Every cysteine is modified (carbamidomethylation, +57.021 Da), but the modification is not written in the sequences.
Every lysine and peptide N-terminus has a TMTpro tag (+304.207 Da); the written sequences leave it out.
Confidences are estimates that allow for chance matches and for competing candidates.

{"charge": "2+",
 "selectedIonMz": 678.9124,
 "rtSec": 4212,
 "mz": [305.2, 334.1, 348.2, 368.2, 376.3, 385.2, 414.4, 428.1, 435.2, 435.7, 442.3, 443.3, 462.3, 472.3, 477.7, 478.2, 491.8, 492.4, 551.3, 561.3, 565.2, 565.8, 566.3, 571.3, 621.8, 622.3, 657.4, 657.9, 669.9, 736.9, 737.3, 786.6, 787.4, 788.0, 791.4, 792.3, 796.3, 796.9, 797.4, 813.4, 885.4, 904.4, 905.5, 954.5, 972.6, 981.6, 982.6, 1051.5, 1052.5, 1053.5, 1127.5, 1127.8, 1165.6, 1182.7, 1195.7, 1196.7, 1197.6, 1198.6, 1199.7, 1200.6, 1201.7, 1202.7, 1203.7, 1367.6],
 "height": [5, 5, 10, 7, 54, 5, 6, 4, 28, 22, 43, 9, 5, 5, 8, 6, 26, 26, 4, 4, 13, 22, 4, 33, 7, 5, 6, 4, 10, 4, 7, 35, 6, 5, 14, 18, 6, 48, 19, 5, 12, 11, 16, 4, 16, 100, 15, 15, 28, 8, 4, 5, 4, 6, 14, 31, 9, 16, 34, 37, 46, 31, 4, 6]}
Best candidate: APALEVSPLR
How sure: firm, 99%
Formula: C55[13C]7H106N14[15N]2O17 | Calculated mass: 1355.8097 Da | Matched intensity: 35% | Backbone bonds with an ion: 7 of 9 | From protein: Dihydrolipoamide acetyltransferase component of pyruvate dehydrogenase complex (KY5_2166, A0A291Q6W9) | Residues: 343-352 | Observed mass: 1355.810 Da | Residues whose order the peaks leave open: P2-A3, P8-L9
Fragment assignments: {"y9": 981.6, "b1": 376.3, "b5": 786.6, "y5": 571.3, "y9^2": 491.8, "b7": 972.6, "y9 isotope": 982.6, "b6": 885.4, "prec-H2O^2": 669.9, "a1": 348.2, "y3-NH3": 368.2, "b9": 1182.7, "b4": 657.4, "b5 isotope": 787.4, "y3": 385.2, "y4": 472.3, "y7": 813.4, "b7-H2O": 954.5, "b9-NH3": 1165.6}

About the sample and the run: The sample was obtained from Streptomyces formicae. Proteins were subjected to digestion with trypsin. The peptide ions were fragmented by CID; the mass spectrometer was Orbitrap Eclipse. Low-resolution MS/MS; allow 0.5 m/z on fragment masses.